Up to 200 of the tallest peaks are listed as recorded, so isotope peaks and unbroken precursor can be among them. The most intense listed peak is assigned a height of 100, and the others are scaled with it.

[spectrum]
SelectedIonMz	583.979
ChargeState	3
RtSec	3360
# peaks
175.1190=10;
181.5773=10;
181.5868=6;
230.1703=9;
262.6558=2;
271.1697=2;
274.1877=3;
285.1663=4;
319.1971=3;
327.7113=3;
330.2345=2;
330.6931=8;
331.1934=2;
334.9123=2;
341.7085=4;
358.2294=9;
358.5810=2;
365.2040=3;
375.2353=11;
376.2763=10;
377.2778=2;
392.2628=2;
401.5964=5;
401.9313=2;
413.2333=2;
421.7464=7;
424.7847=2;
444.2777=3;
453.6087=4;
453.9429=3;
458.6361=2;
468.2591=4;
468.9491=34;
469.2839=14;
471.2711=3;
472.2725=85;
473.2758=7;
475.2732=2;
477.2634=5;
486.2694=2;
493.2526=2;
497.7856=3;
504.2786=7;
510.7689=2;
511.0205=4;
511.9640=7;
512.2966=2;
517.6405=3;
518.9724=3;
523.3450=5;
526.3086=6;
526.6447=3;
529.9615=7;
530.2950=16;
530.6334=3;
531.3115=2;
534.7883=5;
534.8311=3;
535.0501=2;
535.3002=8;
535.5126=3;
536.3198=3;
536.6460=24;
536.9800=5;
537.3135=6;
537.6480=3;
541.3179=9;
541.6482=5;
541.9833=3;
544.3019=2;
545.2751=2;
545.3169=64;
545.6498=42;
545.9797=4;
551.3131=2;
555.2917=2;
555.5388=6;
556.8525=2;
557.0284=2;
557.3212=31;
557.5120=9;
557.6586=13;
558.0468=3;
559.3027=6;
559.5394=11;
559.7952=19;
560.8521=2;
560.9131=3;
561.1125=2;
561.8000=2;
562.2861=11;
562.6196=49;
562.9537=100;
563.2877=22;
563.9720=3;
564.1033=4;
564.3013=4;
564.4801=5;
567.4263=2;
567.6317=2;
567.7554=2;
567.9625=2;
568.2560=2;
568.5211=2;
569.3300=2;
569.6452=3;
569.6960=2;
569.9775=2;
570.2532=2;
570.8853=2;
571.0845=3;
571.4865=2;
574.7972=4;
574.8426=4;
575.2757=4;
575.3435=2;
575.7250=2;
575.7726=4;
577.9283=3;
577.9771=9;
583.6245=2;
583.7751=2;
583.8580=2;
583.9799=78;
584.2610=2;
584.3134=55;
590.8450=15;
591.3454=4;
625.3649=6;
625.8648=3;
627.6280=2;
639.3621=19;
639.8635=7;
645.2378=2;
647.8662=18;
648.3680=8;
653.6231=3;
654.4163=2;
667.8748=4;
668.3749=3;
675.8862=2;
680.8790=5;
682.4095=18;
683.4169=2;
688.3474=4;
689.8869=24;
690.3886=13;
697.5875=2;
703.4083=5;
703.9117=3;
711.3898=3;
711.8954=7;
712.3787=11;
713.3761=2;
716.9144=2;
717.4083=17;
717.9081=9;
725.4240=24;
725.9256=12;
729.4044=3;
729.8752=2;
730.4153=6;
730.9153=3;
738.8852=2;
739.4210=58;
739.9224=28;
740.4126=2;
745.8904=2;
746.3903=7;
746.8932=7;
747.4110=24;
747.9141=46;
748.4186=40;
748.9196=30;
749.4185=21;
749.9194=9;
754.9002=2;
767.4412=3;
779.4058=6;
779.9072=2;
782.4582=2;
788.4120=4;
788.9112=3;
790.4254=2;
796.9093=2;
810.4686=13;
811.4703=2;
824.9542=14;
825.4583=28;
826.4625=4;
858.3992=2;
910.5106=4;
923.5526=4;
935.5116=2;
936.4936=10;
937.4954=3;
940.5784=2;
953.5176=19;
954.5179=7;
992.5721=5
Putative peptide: [+229.1629]-QNPLQLS[+79.9663]RETVR (secure)
Mods: a TMT 6/10/11-plex tag on the N-terminus and phosphorylation on S7 | Monoisotopic mass: 1748.9137 Da | Bond coverage: 11 of 11 | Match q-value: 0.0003 | Protein: Nucleoporin NUP116/NSP116, putative (PF3D7_1473700, Q8IKA0) | Location: 316-327 | Protein's organism: Plasmodium falciparum | Neutral mass: 1748.915 Da
Identified fragments:
b2: 472.27
prec^3: 583.98
b11-H3PO4^2: 739.42
prec^3 13C: 584.31
b11-H3PO4^2 13C: 739.92
b10-H3PO4^2: 689.89
b9-H3PO4^2: 639.36
y11-H3PO4^2: 647.87
b4: 682.41
y10-H3PO4^2: 590.85
b10-H3PO4^2 13C: 690.39
b5: 810.47
y3: 375.24
y1: 175.12
tag ion: 230.17
prec-H2O^3: 577.98
b1: 358.23
y11-H3PO4^2 13C: 648.37
y5^2: 330.69
b2 13C: 473.28
b9-H3PO4^2 13C: 639.86
y7-H3PO4^2: 421.75
y4: 504.28
b11-H2O^2: 779.41
b7-H3PO4: 992.57
b11^2: 788.41
b8-H3PO4^2: 574.84
y10-H3PO4^2 13C: 591.35
b6: 923.55
b9^2: 688.35
y2: 274.19
a2: 444.28
y6-H3PO4^2: 365.20
y6-H3PO4: 729.40
b11^2 13C: 788.91
b10-H2O^2: 729.88
b5 13C: 811.47
b8-H3PO4^2 13C: 575.34
b11-H2O^2 13C: 779.91
a4: 654.42
y5^2 13C: 331.19
b4 13C: 683.42
a1: 330.23
y4-H2O: 486.27
b3: 569.33

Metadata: The sample originates from Plasmodium falciparum 3D7. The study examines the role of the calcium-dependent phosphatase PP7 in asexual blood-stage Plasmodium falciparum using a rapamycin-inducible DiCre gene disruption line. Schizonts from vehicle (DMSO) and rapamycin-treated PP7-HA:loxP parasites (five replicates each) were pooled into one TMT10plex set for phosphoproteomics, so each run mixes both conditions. Experimental condition: strain: 3D7 DiCre PP7-HA:loxP; material: schizonts (saponin-lysed parasite pellet); medium: RPMI 1640 with Albumax II in human erythrocytes; extract: SMOAC phosphopeptide enrichment, basic reversed-phase fractionation; tmt channels: vehicle (DMSO) vs rapamycin-induced PP7 disruption, 5 each; fraction: fraction 4. The digestion used trypsin. Instrument: Orbitrap Eclipse, CID.